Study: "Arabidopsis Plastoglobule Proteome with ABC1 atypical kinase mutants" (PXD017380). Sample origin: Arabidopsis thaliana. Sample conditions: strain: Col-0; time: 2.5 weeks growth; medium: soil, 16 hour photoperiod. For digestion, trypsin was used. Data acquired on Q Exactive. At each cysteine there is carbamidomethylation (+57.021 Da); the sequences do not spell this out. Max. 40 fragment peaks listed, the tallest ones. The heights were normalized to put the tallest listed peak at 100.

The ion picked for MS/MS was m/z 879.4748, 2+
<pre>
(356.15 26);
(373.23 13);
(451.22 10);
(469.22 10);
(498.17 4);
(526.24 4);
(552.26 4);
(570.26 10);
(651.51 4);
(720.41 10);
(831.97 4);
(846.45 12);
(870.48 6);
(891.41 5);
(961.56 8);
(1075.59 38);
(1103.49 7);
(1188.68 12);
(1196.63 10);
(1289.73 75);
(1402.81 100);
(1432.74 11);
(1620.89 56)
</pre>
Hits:
1. HW[+31.9898]ITINQLFTVPTR [0.90]
Modifications: dioxidation on W2 | Precursor mass error: +5.1 ppm | Bonds covered: 6 of 13
Fragment ions:
469.22 b3
552.26 b4-H2O
720.41 y6
870.48 prec-H2O++
1075.59 y9
1188.68 y10
1289.73 y11
1402.81 y12
1620.89 y13